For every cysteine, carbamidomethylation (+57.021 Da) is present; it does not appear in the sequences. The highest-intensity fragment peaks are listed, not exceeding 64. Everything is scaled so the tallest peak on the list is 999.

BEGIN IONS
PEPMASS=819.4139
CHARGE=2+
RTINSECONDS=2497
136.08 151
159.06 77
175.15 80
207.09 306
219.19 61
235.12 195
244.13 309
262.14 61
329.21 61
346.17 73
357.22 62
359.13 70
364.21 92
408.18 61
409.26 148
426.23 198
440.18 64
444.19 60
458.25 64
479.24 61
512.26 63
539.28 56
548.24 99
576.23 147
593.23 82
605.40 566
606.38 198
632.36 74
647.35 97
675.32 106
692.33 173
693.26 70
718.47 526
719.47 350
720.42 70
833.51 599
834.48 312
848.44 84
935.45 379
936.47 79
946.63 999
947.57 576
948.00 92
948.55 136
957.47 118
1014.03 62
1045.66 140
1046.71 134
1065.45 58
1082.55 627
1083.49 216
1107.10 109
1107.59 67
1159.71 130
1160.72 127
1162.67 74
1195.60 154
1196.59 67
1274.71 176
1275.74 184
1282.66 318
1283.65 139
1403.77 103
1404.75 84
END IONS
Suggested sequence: AYEDNVIDLPVFSR (secure)
Modified residues: none
Calculated monoisotopic mass: 1636.8097 Da
Mass error: +2.2 ppm
Share of listed intensity explained: 55%
Bonds covered: 11 of 13
Measured neutral mass: 1636.813 Da
Fragment assignments:
136.08  imm(Y)
175.15  y1
207.09  a2
235.12  b2
262.14  y2
346.17  b3-H2O
364.21  b3
409.26  y3
479.24  b4
576.23  b5-NH3
593.23  b5
605.40  y5
606.38  y5 13C
675.32  b6-NH3
692.33  b6
693.26  b6 13C
718.47  y6
833.51  y7
834.48  y7 13C
946.63  y8
947.57  y8 13C
1045.66  y9
1159.71  y10
1274.71  y11
1403.77  y12
1404.75  y12 13C

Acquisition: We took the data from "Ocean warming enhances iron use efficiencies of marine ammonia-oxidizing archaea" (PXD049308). The sample under study is from Nitrosopumilus maritimus SCM1. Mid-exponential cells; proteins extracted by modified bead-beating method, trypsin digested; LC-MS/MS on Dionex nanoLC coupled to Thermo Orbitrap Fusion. Recorded for this sample: strain: SCM1; material: whole cells; medium: trace metal clean medium with 1 mM ammonia. The protein sample was treated with trypsin for digestion. Recorded on Orbitrap Fusion. Expect fragment mass errors of up to 0.5 m/z.